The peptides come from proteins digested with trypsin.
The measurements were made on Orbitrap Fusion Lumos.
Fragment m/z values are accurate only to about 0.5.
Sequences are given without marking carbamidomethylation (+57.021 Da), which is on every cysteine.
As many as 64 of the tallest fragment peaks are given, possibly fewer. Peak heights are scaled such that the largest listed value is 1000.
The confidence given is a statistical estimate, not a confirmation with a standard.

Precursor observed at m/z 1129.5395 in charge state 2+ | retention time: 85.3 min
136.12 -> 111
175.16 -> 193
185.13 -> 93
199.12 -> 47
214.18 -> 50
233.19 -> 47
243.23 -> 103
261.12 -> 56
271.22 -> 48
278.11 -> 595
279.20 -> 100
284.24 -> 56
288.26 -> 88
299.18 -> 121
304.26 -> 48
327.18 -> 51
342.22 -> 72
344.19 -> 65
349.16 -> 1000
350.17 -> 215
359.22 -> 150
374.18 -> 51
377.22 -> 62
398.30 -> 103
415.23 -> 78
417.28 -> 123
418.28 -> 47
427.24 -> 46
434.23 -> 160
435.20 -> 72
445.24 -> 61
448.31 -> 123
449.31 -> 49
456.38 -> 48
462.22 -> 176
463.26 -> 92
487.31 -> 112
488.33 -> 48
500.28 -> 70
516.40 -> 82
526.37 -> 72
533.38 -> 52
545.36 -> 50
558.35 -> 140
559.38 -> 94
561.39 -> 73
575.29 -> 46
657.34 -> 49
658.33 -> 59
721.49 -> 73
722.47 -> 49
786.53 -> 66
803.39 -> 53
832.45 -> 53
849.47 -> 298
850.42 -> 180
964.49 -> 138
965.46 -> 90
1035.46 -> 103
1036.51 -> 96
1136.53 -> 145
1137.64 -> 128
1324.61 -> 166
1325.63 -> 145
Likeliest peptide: YNAIVNQMGMTADQYAQALR
Conf.: high, 99%
PTMs: none
Molecular formula: C96H152N28O31S2
Monoisotopic mass: 2257.0620 Da
Stretches of unproven order: Y1-N2, N6-Q7, G9-M10
Marked peaks:
- y_1, 175.16
- b_2-NH3, 261.12
- y_2-NH3, 271.22
- b_2, 278.11
- y_2, 288.26
- y_3-NH3, 342.22
- b_3, 349.16
- b_3 M+1, 350.17
- y_3, 359.22
- a_4, 434.23
- b_4-NH3, 445.24
- b_4, 462.22
- y_4, 487.31
- y_4 M+1, 488.33
- a_5, 533.38
- y_5, 558.35
- b_5, 561.39
- b_6-H2O, 657.34
- b_6-NH3, 658.33
- y_6, 721.49
- b_7, 803.39
- y_7-NH3, 832.45
- y_7, 849.47
- y_7 M+1, 850.42
- y_8, 964.49
- y_8 M+1, 965.46
- y_9, 1035.46
- y_10, 1136.53
- y_10 M+1, 1137.64
- y_12, 1324.61
- y_12 M+1, 1325.63